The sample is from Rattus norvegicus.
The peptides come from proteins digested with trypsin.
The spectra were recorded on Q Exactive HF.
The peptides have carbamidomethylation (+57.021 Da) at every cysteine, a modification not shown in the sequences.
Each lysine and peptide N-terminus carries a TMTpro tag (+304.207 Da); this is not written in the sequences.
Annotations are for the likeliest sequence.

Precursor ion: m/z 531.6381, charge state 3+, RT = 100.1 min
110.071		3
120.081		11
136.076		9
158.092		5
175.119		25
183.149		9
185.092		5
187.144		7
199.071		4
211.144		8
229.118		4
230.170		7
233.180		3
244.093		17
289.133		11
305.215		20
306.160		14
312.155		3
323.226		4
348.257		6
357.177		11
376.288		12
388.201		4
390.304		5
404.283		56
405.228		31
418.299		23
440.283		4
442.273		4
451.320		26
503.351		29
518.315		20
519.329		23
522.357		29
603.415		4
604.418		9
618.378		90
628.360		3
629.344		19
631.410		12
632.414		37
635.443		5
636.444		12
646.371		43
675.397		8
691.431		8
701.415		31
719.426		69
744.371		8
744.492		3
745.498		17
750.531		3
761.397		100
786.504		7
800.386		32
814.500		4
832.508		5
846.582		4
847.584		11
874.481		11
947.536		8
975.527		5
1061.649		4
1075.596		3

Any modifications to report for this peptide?
No reportable modification.

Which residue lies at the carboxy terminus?
R (arginine).

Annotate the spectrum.
175.119: y1, 306.160: y2, 405.228: y3, 518.315: y4, 646.371: y5, 761.397: y6, 874.481: y7, 975.527: y8, 404.283: b1, 503.351: b2, 618.378: b3, 719.426: b4, 832.508: b5, 947.536: b6, 1075.596: b7, 158.092: y1-NH3, 289.133: y2-NH3, 388.201: y3-NH3, 629.344: y5-NH3, 744.371: y6-NH3, 701.415: b4-H2O, 814.500: b5-H2O, 376.288: a1, 691.431: a4, 229.118: internal ID, 244.093: internal DQ, 357.177: internal IDQ, 305.215: intact tag

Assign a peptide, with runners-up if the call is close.
VVDTIDQLVMR - secure

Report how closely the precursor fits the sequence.
The error is -0.2 ppm, given a calculated m/z of 531.6382.